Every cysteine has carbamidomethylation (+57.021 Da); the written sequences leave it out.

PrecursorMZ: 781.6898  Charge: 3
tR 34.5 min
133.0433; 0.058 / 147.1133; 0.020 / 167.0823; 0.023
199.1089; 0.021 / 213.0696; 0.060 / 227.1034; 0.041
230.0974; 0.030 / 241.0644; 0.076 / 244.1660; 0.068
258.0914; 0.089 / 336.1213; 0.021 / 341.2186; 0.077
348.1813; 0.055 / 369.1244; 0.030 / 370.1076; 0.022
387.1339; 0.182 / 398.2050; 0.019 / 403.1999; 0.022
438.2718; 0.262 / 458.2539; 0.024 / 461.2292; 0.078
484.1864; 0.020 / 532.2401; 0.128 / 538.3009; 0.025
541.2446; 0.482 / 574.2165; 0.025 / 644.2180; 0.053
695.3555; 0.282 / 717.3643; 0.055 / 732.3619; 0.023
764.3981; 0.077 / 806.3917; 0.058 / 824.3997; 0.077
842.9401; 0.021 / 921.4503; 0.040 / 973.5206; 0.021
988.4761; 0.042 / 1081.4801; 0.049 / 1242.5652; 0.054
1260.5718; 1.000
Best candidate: CQPPPVCPTPKCPEPCPPPK
Estimated confidence: good
Calculated monoisotopic mass: 2342.0680 Da; Precursor error: -8.7 ppm; Observed mass: 2342.048 Da
Annotated peaks: 133.04 = a1 | 147.11 = y1 | 199.11 = int. PT | 227.10 = int. PE | 230.10 = int. CP-CO | 244.17 = y2 | 258.09 = int. CP | 341.22 = y3 | 348.18 = y6^2 | 369.12 = b3-NH3 | 387.13 = int. CPE | 438.27 = y4 | 461.23 = y8^2 | 484.19 = int. CPEP | 532.24 = y9-H2O^2 | 541.24 = y9^2 | 695.36 = y6 | 806.39 = y7-H2O | 824.40 = y7 | 921.45 = y8 | 1081.48 = y9

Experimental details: Organism(s): Homo sapiens. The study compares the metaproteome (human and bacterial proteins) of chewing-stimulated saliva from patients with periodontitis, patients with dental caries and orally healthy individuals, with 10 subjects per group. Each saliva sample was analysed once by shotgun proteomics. MS/MS fragmentation: HCD.